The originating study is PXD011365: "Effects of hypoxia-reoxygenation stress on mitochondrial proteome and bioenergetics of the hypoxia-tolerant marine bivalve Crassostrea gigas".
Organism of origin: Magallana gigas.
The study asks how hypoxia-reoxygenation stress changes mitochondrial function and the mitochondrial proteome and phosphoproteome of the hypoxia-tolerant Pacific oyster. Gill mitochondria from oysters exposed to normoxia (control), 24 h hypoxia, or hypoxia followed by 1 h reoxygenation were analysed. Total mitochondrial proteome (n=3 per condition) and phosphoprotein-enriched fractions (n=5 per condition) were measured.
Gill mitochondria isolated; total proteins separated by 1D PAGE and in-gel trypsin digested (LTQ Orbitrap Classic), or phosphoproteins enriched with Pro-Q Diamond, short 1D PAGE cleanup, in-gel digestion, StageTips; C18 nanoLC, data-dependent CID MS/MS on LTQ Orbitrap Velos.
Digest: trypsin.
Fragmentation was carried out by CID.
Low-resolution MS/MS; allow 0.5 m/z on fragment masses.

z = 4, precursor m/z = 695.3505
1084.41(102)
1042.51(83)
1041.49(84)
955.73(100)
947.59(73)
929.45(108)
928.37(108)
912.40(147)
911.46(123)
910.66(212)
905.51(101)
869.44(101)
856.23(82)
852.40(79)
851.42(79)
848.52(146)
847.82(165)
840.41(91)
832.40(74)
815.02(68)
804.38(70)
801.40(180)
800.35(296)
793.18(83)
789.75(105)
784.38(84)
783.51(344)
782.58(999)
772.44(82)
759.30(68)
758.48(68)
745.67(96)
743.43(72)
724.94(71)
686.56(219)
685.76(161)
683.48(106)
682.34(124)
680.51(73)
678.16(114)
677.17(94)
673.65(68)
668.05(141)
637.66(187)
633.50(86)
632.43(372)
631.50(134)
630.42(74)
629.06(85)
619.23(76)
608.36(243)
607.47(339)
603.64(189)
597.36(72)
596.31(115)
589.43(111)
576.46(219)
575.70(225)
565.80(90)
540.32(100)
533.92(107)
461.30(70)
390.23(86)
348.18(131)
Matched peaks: y11++ (540.32); y13++ (632.43); y14++ (668.05); y16++ (724.94); b15++ (758.48); y8 (772.44); y17++ (782.58); b16++ (815.02); y18++ (847.82); b8-H2O (851.42); b8 (869.44); y20++ (955.73); b10 (1084.41)
Candidates, best first:
1. ELGLNNDITNMN[Deamidated]GGAIALGHPLAASGTR	85%
Bonds covered: 9 of 27; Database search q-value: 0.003; Precursor neutral mass: 2777.373 Da; Order taken from the database: E1-I8, T9-N10, L18-H20, P21-R28